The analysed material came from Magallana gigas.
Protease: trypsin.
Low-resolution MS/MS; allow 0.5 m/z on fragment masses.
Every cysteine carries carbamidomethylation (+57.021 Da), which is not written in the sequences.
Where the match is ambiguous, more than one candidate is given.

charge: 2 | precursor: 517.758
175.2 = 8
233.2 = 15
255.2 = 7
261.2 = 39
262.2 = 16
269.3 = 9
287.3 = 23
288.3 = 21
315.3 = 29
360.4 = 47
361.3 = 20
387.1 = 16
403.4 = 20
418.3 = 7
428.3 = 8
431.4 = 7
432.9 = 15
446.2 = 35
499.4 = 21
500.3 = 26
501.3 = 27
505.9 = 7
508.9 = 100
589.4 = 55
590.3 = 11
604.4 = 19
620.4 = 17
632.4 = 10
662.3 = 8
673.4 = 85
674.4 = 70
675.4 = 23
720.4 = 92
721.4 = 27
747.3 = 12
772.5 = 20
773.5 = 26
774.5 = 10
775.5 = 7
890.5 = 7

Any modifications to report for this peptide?
No reportable modification.

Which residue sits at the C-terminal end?
It is arginine (R).

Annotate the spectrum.
- 175.2: y1
- 403.4: y3
- 589.4: y4
- 720.4: y5
- 890.5: y7
- 315.3: b4
- 632.4: b6
- 747.3: b7
- 428.3: b5-H2O
- 287.3: a4
- 418.3: a5
- 604.4: a6
- 446.2: b5 or y7(2+)
- 508.9: parent-H2O(2+)
- 590.3: y4 13C
- 721.4: y5 13C

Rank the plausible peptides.
1) GSGIMWDLR 99%

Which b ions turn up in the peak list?
b4, b6 and b7.

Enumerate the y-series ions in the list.
y1, y3, y4, y5 and y7.

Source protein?
Complex I-49kD (CGI_10009185, K1Q812), residues 273 to 281; number of other genes with the same peptide: 4.

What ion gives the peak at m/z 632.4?
The signal at m/z 632.4 corresponds to b6, namely the first 6 residues (GSGIMW), charge 1+.